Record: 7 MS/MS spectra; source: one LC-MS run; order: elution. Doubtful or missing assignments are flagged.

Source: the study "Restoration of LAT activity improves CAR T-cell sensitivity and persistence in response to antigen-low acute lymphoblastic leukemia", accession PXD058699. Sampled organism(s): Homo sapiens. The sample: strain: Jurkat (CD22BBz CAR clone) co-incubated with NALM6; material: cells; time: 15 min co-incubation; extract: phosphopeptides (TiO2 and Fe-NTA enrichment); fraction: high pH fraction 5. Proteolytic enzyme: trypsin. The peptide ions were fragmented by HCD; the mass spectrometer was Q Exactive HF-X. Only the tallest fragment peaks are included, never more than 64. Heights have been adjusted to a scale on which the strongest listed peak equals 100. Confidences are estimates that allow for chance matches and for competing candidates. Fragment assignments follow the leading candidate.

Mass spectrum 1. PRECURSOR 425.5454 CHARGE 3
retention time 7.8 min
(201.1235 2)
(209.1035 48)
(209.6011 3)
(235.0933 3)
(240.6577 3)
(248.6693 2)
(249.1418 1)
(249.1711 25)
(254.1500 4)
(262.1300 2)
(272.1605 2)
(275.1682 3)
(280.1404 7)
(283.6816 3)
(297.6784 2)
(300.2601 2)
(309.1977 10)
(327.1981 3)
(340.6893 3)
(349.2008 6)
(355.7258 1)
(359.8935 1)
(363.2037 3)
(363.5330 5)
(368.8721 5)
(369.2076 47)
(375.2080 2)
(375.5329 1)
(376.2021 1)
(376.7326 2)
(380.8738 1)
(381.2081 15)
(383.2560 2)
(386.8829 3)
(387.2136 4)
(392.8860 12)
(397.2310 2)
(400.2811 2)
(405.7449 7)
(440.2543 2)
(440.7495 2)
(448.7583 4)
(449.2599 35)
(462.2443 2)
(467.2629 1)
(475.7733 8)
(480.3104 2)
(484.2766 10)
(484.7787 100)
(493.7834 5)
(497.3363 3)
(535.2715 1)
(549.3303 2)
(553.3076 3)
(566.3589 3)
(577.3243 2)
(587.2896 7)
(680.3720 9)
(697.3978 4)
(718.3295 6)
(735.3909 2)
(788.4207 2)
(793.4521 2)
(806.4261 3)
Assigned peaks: {"y3 +GR[Label:13C(6)]R[Label:13C(6)]": 400.28, "y4 +P": 497.34, "y4^2": 249.17, "b2 +AH": 209.10, "b3 +A": 280.14, "y3-NH3": 383.26, "y4-NH3": 480.31, "y4-NH3^2": 240.66, "y5-H3PO4": 566.36, "y5-H3PO4^2": 283.68, "y6-H3PO4": 697.40, "y6-H3PO4^2": 349.20, "y7-H3PO4^2": 405.74, "y8-H3PO4^2": 449.26, "y9-H3PO4^2": 484.78, "y10-H3PO4^2": 553.31, "b3-H2O": 262.13, "b5-H2O": 462.24, "precursor-H3PO4^3": 392.89, "internal-SL": 201.12, "internal-ASL-H2O": 254.15, "internal-ASL": 272.16}
Best hit: AHASLMS[Phospho]PGR[Label:13C(6)]R[Label:13C(6)]
Estimated probability: 99%
Calculated monoisotopic mass: 1273.6153 Da | Precursor mass error: -0.8 ppm | Species: Homo sapiens | Precursor neutral mass: 1273.614 Da

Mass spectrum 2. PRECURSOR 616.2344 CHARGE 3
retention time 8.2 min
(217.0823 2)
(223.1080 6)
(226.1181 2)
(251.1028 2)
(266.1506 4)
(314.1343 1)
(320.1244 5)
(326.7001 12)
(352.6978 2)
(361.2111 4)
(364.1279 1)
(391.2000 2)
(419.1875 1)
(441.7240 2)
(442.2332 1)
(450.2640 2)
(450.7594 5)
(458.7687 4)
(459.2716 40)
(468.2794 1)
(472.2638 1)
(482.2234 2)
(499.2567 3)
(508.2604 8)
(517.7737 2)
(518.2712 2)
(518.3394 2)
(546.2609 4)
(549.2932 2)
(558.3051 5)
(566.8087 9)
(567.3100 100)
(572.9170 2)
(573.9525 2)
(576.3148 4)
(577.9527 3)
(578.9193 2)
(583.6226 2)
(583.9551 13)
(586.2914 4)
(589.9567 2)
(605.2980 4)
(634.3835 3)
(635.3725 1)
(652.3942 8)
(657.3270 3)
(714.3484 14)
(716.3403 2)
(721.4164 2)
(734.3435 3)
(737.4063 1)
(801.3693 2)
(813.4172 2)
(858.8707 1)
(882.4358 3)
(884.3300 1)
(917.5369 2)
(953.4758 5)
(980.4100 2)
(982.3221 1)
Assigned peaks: {"y4": 518.27, "y5 +S": 605.30, "y6 +E": 734.34, "b9": 982.32, "y6-H2O": 716.34, "b9-H3PO4": 884.33}
Best hit: S[Phospho]TSSHGTDEMESSSYR[Label:13C(6)]
Estimated probability: 15%
Other contenders: STSS[Phospho]HGTDEMESSSYR[Label:13C(6)] (confidence 10%); STS[Phospho]SHGTDEMESSSYR[Label:13C(6)] (confidence 10%); STSSHGT[Phospho]DEMESSSYR[Label:13C(6)] (confidence 10%); something else (confidence 55%)
Precursor neutral mass: 1845.681 Da

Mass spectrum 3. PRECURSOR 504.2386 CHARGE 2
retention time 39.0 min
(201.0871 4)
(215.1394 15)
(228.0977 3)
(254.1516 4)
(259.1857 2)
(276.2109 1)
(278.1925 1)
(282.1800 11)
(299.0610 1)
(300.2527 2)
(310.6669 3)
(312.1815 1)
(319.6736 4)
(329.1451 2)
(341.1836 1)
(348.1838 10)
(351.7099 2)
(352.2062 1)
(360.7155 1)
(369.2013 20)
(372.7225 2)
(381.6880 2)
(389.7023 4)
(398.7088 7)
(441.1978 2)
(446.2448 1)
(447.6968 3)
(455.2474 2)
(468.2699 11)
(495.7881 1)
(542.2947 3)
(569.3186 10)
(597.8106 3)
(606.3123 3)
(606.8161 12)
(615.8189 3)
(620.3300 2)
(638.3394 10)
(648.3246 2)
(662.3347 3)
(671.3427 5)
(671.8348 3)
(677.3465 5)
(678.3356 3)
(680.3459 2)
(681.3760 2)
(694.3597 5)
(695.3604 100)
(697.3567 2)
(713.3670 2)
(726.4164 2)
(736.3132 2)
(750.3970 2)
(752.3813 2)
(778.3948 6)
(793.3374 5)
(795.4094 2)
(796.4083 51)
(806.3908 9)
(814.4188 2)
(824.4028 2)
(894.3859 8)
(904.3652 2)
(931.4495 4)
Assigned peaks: {"y2 +MR[Label:13C(6)]": 312.18, "y3 +G": 369.20, "y4 +V": 468.27, "y5 +T": 569.32, "y6 +S[Phospho]": 736.31, "y7 +G": 793.34, "y8 +T": 894.39, "y8^2": 447.70, "b2 +LT": 215.14, "y6-H3PO4": 638.34, "y6-H3PO4^2": 319.67, "y7-H3PO4": 695.36, "y7-H3PO4^2": 348.18, "y8-H3PO4": 796.41, "y8-H3PO4^2": 398.71, "b3-H2O": 254.15, "b4-H3PO4": 341.18, "precursor-H3PO4^2": 455.25}
Best hit: LTGS[Phospho]TVGMR[Label:13C(6)]
Estimated probability: 99%
Calculated monoisotopic mass: 1006.4614 Da | Precursor mass error: +1.2 ppm | Species: Homo sapiens | Precursor neutral mass: 1006.463 Da

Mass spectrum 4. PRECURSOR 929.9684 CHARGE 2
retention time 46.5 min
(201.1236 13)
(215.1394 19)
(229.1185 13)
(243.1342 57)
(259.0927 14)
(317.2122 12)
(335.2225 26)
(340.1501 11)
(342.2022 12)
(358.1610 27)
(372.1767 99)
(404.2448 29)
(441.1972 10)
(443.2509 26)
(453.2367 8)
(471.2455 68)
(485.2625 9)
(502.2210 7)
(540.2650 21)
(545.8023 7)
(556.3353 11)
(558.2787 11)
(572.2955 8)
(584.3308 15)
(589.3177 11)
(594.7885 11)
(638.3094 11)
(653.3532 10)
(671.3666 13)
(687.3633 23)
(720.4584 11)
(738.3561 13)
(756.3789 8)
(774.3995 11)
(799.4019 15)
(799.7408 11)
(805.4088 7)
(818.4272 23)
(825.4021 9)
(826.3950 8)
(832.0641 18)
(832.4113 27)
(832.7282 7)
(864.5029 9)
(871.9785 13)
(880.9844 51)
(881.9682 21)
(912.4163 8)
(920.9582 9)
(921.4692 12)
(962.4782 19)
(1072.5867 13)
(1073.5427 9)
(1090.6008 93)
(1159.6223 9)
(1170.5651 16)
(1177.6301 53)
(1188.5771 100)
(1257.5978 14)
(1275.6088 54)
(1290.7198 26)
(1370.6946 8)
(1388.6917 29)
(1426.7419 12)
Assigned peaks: {"y3 +PSK[Label:2H(4)]": 335.22, "y4 +S[Phospho]": 502.22, "y7 +PSK[Label:2H(4)]": 818.43, "y8^2 +S": 453.24, "y9 +G": 962.48, "y11 +PE": 1188.58, "y11^2": 594.79, "y12 +S": 1275.61, "y12^2": 638.31, "y13 +L": 1388.69, "b2 +IE": 243.13, "b3 +E": 372.18, "b4 +V": 471.25, "b5 +L": 584.33, "b6 +S": 671.37, "y3-H2O": 317.21, "y4-H3PO4": 404.24, "y9-H3PO4": 864.50, "y11-H3PO4": 1090.60, "y11-H2O": 1170.57, "y11-H3PO4^2": 545.80, "y12-H3PO4": 1177.63, "y12-H2O": 1257.60, "y12-H3PO4^2": 589.32, "y13-H3PO4": 1290.72, "b6-H2O": 653.35, "b14-H3PO4": 1426.74, "a2": 215.14, "a4": 443.25, "a5": 556.34, "precursor-H3PO4^2": 880.98, "precursor-H2O^2": 920.96, "internal-LS": 201.12, "internal-EV": 229.12, "internal-EE": 259.09, "internal-EEV-H2O": 340.15, "internal-EVL": 342.20, "internal-EEV": 358.16}
Best hit: IEEVLSPEGSPSK[Label:2H(4)]S[Phospho]PSK[Label:2H(4)]
Estimated probability: 90%
Other contenders: IEEVLSPEGSPSK[Label:2H(4)]SPS[Phospho]K[Label:2H(4)] (confidence 5%)
Calculated monoisotopic mass: 1857.9213 Da | Precursor mass error: +0.5 ppm | Species: Homo sapiens | Precursor neutral mass: 1857.922 Da

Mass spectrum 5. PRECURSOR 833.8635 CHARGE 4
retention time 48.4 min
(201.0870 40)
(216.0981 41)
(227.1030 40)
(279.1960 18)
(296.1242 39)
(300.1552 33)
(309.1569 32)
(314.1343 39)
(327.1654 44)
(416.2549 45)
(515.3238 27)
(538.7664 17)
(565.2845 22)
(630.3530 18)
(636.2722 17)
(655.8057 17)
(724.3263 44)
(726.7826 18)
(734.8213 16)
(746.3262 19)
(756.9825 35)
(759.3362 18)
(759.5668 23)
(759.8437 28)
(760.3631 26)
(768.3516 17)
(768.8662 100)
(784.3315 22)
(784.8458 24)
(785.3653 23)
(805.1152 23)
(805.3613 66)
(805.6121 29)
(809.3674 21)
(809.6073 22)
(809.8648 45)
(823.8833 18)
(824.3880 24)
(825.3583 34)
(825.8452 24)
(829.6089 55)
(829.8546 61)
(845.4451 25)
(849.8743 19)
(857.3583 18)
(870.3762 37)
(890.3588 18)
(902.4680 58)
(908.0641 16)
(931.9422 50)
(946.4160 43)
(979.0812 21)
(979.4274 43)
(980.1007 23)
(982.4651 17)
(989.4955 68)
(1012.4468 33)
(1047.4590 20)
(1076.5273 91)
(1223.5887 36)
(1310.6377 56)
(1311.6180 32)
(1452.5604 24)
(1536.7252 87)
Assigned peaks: {"y2 +QK[Label:2H(4)]": 279.20, "y3 +H": 416.25, "y4 +V": 515.32, "y5 +D": 630.35, "y7 +SQ": 845.45, "y8 +G": 902.47, "y9 +S": 989.50, "y10 +S": 1076.53, "y10^2": 538.77, "y11 +F": 1223.59, "y12 +S": 1310.64, "y14 +PE": 1536.73, "y14^2": 768.87, "y17^2 +PTQ": 931.94, "y18^2 +T": 982.47, "b2 +TN": 216.10, "y15-H2O^2": 823.88, "y15-NH3^2": 824.39, "b12-H3PO4^2": 636.27, "b13-H2O": 1452.56, "b13-H2O^2": 726.78, "b16-H3PO4^2": 849.87, "b16-NH3^2": 890.36, "precursor-H3PO4^4": 809.37, "precursor-NH3^4": 829.61, "internal-PE": 227.10, "internal-PES-H2O": 296.12, "internal-TPT": 300.16, "internal-PTQ-H2O": 309.16, "internal-PES": 314.13, "internal-PTQ": 327.17, "precursor-NH3^4 iso1": 829.85}
Best hit: TNSDS[Phospho]ALHQSTM[Oxidation]TPTQPESFSSGSQDVHQK[Label:2H(4)]
Estimated probability: 30%
Other contenders: TNS[Phospho]DSALHQSTM[Oxidation]TPTQPESFSSGSQDVHQK[Label:2H(4)] (confidence 30%); TNSDSALHQS[Phospho]TM[Oxidation]TPTQPESFSSGSQDVHQK[Label:2H(4)] (confidence 25%); TNSDSALHQST[Phospho]M[Oxidation]TPTQPESFSSGSQDVHQK[Label:2H(4)] (confidence 5%)
Species: Homo sapiens | Precursor neutral mass: 3331.425 Da

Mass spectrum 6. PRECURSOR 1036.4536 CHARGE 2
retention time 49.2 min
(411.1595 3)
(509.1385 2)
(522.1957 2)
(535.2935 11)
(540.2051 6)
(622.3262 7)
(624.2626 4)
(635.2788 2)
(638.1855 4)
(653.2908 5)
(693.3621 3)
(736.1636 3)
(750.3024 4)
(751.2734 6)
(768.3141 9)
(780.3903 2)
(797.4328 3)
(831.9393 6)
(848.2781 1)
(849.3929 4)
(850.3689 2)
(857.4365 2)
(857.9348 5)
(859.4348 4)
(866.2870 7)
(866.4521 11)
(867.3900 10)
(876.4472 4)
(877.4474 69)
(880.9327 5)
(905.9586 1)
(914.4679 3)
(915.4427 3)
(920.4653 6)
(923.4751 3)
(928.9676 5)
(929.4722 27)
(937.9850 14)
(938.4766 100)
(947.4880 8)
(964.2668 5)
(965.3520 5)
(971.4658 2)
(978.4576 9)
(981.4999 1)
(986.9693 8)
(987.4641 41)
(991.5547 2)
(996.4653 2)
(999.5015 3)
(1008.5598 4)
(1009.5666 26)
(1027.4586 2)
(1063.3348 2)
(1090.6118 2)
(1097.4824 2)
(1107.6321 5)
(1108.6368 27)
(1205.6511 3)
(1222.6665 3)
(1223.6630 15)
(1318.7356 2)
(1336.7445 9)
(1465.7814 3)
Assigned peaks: {"y4": 535.29, "y5 +S": 622.33, "y6 +A": 693.36, "y7 +S": 780.39, "y8 +P": 877.45, "y9 +K[Label:2H(4)]": 1009.57, "y10 +V": 1108.64, "y11 +D": 1223.66, "y12 +L": 1336.74, "y13 +E": 1465.78, "y14^2 +Q": 797.43, "y15^2 +S[Phospho]": 880.93, "b6": 736.16, "b8 +LD": 964.27, "b9 +V": 1063.33, "y8-H2O": 859.43, "y9-H2O": 991.55, "y10-H2O": 1090.61, "y11-H2O": 1205.65, "y12-H2O": 1318.74, "y15-H3PO4^2": 831.94, "y16-H3PO4^2": 915.44, "b5-H3PO4": 509.14, "b6-H3PO4": 638.19, "b7-H3PO4": 751.27, "b8-H3PO4": 866.29, "b9-H3PO4": 965.35, "b10-H3PO4": 1097.48, "precursor-H3PO4^2": 987.46, "precursor-H2O^2": 1027.46}
Best hit: SGS[Phospho]S[Phospho]QELDVK[Label:2H(4)]PSASPQER[Label:13C(6)]
Estimated probability: 80%
Other contenders: S[Phospho]GSS[Phospho]QELDVK[Label:2H(4)]PSASPQER[Label:13C(6)] (confidence 20%)
Species: Homo sapiens | Precursor neutral mass: 2070.893 Da

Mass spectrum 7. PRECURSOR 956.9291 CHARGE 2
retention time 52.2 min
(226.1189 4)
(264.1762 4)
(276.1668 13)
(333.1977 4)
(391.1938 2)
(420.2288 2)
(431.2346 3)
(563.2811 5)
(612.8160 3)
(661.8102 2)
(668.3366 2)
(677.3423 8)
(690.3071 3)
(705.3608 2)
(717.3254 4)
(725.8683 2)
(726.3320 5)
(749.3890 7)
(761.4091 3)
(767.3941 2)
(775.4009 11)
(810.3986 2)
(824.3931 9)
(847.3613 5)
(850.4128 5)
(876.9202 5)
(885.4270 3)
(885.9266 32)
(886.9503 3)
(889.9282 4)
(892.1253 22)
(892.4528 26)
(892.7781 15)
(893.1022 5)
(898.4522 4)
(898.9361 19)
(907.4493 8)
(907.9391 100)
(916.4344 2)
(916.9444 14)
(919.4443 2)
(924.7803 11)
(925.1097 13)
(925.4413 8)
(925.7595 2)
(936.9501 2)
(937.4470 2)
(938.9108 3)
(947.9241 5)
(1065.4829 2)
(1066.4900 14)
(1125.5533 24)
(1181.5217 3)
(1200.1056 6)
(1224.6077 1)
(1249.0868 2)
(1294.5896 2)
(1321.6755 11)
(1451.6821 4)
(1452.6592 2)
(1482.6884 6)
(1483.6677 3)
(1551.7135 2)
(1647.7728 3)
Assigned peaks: {"y3 +SYR[Label:13C(6)]": 431.23, "y7": 850.41, "y9 +SE": 1066.49, "y10 +D": 1181.52, "y11 +L": 1294.59, "y13 +ST": 1482.69, "b2 +R[Label:13C(6)]T": 264.18, "b7": 847.36, "y14-H3PO4": 1551.71, "b3-H3PO4": 333.20, "b4-H3PO4": 420.23, "b7-H3PO4": 749.39, "precursor-H3PO4^2": 907.94, "precursor-H2O^2": 947.92}
Best hit: R[Label:13C(6)]TS[Phospho]STLDSEGTFNSYR[Label:13C(6)]
Estimated probability: 90%
Calculated monoisotopic mass: 1911.8403 Da | Precursor mass error: +1.8 ppm | Species: Homo sapiens | Precursor neutral mass: 1911.844 Da